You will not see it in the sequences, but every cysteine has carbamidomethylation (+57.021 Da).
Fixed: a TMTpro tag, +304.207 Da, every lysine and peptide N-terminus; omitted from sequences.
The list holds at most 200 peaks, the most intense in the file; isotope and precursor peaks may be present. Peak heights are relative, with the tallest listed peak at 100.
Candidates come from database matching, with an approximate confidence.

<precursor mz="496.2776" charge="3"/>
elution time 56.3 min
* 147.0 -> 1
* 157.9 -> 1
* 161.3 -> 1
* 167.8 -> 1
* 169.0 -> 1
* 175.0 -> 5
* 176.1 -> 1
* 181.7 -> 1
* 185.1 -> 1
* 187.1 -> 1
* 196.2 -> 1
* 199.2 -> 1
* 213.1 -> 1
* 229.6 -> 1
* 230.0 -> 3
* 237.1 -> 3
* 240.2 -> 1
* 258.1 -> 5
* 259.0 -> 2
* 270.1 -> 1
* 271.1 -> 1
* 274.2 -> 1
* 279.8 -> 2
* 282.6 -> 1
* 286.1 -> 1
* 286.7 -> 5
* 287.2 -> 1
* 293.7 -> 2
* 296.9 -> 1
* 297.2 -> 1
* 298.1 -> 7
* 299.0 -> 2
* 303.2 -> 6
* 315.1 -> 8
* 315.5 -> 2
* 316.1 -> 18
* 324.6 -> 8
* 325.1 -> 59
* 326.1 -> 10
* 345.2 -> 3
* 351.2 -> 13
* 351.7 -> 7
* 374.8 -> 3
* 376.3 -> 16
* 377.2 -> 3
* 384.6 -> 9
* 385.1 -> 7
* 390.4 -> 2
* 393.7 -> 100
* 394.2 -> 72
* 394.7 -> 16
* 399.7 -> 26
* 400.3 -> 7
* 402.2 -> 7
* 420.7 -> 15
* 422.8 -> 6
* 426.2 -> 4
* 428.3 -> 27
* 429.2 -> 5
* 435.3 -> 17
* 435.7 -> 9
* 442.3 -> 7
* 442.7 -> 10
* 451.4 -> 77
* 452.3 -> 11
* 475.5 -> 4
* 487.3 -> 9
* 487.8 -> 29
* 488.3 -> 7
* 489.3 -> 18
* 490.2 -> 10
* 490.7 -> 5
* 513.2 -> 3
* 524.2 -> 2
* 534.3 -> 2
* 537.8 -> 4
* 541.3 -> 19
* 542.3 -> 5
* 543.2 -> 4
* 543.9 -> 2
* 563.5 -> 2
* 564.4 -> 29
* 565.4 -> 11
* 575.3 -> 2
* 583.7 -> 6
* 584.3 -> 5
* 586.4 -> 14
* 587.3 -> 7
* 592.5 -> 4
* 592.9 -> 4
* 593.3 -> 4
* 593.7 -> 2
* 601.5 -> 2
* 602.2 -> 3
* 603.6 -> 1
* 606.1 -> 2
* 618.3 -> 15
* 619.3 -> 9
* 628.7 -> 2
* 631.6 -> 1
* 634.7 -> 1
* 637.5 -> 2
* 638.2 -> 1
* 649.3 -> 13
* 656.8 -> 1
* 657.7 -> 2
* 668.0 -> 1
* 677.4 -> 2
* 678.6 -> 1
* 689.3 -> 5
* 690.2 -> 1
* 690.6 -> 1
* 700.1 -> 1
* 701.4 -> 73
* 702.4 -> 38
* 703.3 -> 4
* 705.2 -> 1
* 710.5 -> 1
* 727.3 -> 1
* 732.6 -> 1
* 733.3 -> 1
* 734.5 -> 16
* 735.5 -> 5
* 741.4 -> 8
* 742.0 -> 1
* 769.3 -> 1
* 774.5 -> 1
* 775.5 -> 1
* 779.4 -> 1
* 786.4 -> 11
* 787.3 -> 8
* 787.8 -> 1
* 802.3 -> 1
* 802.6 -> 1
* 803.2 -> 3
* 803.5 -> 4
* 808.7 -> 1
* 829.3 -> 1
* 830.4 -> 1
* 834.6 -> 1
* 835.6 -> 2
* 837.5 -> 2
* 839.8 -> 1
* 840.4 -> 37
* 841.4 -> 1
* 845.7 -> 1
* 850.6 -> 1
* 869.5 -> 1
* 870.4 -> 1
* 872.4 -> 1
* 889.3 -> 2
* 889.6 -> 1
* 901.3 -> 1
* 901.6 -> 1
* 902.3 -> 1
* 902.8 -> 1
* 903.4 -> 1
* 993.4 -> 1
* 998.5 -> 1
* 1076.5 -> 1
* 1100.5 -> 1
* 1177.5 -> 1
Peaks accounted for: 175.0 (y1), 303.2 (y2), 345.2 (y6(2+)), 351.2 (b4(2+)), 376.3 (b1), 377.2 (b1 13C), 393.7 (y7(2+)), 399.7 (b5(2+)), 402.2 (y3), 435.3 (b6(2+)), 442.7 (y8-17(2+) or y8-18(2+)), 451.4 (y8(2+)), 489.3 (y4), 586.4 (b3), 587.3 (b3 13C), 592.9 (b9(2+)), 618.3 (y5), 689.3 (y6), 690.2 (y6 13C), 701.4 (b4), 702.4 (b4 13C), 786.4 (y7)
Best candidate: APLDPAESVQR
Conf.: firm, 99%
Modifications: only the fixed ones
Theoretical neutral mass: 1485.8112 Da
Matched intensity: 40%
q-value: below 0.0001
Protein match: Xylose isomerase (xylA, A0A291Q1V4)
Precursor neutral mass: 1485.811 Da

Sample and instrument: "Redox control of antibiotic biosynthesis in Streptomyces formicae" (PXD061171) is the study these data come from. The biological material was derived from Streptomyces formicae. The sample: material: whole-cell biomass; medium: SFM agar; time: 5 days growth. Enzyme used for proteolysis: trypsin. The peptide ions were fragmented by CID; the mass spectrometer was Orbitrap Eclipse. Fragments were measured at unit resolution, so match them within 0.5 m/z.